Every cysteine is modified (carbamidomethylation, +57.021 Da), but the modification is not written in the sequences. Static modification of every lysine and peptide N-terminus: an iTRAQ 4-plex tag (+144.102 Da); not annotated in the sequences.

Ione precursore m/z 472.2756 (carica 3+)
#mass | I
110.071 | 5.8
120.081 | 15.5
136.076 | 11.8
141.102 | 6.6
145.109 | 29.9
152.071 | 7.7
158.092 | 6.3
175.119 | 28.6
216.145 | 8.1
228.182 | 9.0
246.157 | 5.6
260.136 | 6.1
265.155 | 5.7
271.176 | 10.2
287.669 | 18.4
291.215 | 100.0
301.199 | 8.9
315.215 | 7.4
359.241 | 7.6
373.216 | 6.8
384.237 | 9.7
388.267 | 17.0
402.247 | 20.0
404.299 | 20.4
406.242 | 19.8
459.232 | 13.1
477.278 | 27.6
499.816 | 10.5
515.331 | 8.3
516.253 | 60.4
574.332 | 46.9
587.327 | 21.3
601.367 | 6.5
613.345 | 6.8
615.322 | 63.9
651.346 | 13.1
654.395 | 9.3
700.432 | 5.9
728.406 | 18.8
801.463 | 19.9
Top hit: DAQGVLIPADK
Est. probability: 0.99
Mods: only the fixed ones
Chemical formula: C57[13C]6H107N15[15N]2O19
Calculated mass: 1413.8071 Da
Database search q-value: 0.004
Observed mass: 1413.805 Da
Order not shown by the fragments: A2-Q3
Annotated peaks: 145.109 = tag ion | 260.136 = b1 | 287.669 = y4++ | 291.215 = y1 | 406.242 = y2 | 459.232 = b3 | 477.278 = y3 | 516.253 = b4 | 574.332 = y4 | 587.327 = a5 | 615.322 = b5 | 728.406 = b6

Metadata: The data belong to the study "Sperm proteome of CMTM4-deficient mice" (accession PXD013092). Biological source: Mus musculus. Conditions of this sample: material: sperm; itraq mix: Cmtm4 knockout and wild type. enzyme=trypsin. Spectra were acquired on Q Exactive.